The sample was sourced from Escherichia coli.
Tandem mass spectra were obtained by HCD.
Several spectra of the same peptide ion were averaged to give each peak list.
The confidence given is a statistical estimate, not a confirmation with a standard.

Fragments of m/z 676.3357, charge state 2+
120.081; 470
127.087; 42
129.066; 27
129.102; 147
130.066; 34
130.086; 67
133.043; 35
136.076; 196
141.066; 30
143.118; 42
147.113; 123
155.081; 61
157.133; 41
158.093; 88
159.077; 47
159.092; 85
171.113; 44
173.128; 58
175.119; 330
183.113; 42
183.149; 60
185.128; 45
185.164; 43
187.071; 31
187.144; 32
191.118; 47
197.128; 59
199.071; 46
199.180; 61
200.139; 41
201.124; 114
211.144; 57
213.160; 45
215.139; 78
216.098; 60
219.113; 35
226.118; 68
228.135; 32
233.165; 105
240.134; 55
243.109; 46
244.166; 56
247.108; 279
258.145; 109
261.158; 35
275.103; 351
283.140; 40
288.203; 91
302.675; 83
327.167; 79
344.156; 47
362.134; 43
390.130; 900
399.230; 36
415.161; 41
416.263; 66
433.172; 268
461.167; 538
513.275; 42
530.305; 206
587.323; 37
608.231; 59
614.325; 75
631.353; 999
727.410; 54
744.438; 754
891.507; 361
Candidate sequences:
1) E[Glu->pyro-Glu]YDAFITNQLR [very high, 99%]
Monoisotopic mass: 1350.6568 Da
Matched intensity: 77%
Bonds covered: 9 of 10
From protein: Flagellar hook-associated protein 1 (flgK, P33235)
Residues whose order the peaks leave open: E1-Y2
Fragment matches:
| m/z | ion |
|---|---|
| 120.081 | imm. F |
| 136.076 | imm. Y |
| 158.093 | y1-NH3 |
| 159.077 | internal-DA-CO |
| 175.119 | y1 |
| 187.071 | internal-DA |
| 187.144 | internal-IT-CO |
| 191.118 | internal-AF-CO |
| 197.128 | internal-IT-H2O |
| 215.139 | internal-IT |
| 216.098 | internal-TN |
| 219.113 | internal-AF |
| 233.165 | internal-FI-CO |
| 243.109 | internal-NQ |
| 247.108 | a2 |
| 261.158 | internal-FI |
| 275.103 | b2 |
| 288.203 | y2 |
| 344.156 | internal-TNQ |
| 362.134 | a3 |
| 390.130 | b3 |
| 416.263 | y3 |
| 433.172 | a4 |
| 461.167 | b4 |
| 513.275 | y4-NH3 |
| 530.305 | y4 |
| 608.231 | b5 |
| 614.325 | y5-NH3 |
| 631.353 | y5 |
| 727.410 | y6-NH3 |
| 744.438 | y6 |
| 891.507 | y7 |